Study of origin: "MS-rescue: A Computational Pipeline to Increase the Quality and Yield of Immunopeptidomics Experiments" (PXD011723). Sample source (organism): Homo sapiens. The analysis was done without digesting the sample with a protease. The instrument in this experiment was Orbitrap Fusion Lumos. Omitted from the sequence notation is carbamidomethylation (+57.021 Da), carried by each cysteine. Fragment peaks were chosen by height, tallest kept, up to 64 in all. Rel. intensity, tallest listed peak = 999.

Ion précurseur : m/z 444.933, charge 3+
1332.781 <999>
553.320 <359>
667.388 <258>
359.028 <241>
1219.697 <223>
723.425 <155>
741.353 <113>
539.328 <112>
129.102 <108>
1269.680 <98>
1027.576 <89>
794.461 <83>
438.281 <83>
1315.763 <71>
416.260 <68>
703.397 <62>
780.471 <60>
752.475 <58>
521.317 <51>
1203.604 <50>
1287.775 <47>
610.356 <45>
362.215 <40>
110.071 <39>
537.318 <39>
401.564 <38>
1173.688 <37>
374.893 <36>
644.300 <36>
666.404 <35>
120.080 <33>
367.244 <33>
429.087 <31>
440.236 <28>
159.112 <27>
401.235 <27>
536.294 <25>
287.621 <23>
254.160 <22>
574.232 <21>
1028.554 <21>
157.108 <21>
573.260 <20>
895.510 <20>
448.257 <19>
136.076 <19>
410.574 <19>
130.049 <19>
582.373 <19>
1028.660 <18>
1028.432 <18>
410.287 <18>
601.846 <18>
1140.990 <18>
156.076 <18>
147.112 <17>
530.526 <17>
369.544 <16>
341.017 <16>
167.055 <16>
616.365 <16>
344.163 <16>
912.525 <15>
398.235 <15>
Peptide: RPIATAGLHRQL
Estimated confidence: secure, 99%
Could also be: n/a
Mods: none; Explained intensity: 58%; Cleavages seen: 9 of 11; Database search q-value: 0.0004; Observed mass: 1331.777 Da
Peak labels:
ion	m/z
Imm-H	110.071
b2	254.160
y6^2	362.215
b3	367.244
a4	410.287
y3	416.260
b4	438.281
y8^2	448.257
b5-18	521.317
y4-17	536.294
b10^2	537.318
b5	539.328
y4	553.320
y5	666.404
b7	667.388
y6	723.425
a8	752.475
b8	780.471
y7	794.461
y8	895.510
p	1332.781